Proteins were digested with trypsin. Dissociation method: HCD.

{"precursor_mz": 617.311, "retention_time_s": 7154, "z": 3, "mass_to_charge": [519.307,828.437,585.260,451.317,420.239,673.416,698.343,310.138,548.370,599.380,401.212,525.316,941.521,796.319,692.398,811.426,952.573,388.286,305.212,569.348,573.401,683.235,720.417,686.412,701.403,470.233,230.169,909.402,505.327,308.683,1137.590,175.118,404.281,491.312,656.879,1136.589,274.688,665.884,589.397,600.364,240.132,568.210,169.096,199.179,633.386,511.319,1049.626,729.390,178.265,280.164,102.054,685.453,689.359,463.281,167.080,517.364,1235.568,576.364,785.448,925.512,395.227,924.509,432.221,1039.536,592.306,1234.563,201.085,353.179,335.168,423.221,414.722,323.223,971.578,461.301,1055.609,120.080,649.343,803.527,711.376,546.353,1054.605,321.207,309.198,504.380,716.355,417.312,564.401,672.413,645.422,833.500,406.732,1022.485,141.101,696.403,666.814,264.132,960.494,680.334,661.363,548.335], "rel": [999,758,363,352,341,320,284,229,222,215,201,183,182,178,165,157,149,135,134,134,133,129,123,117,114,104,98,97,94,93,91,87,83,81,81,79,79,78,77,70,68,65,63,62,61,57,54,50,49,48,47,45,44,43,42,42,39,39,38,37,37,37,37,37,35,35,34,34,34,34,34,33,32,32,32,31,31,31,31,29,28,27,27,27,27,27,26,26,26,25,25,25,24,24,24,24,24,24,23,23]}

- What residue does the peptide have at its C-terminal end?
  Arginine, written R.

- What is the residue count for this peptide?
  13 residues.

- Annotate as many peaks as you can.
  175.12 -> y1+ +R; 401.21 -> y3+ +PE; 568.21 -> y4+ +S(+79.97); 683.24 -> y5+ +D; 796.32 -> y6+ +L; 909.40 -> y7+ +L; 1022.49 -> y8+ +I; 1234.56 -> y10+ +PD; 420.24 -> b1+ +(+304.21)-D; 519.31 -> b2+ +V; 828.44 -> b5+ +PPD; 941.52 -> b6+ +I; 1054.61 -> b7+ +L; 470.23 -> y4-H3PO4+; 585.26 -> y5-H3PO4+; 698.34 -> y6-H3PO4+; 811.43 -> y7-H3PO4+; 924.51 -> y8-H3PO4+; 1039.54 -> y9-H3PO4+; 1136.59 -> y10-H3PO4+; 491.31 -> a2+; 310.14 -> PPD internal; 423.22 -> PPDI internal; 102.05 -> E immonium; 305.21 -> whole tag; 925.51 -> y8-H3PO4+ M+1; 1055.61 -> b7+ M+1; 1137.59 -> y10-H3PO4+ M+1; 1235.57 -> y10+ M+1

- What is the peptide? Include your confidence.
  (+304.21)-DVPPDILLDS(+79.97)PER
Probability correct: 0.99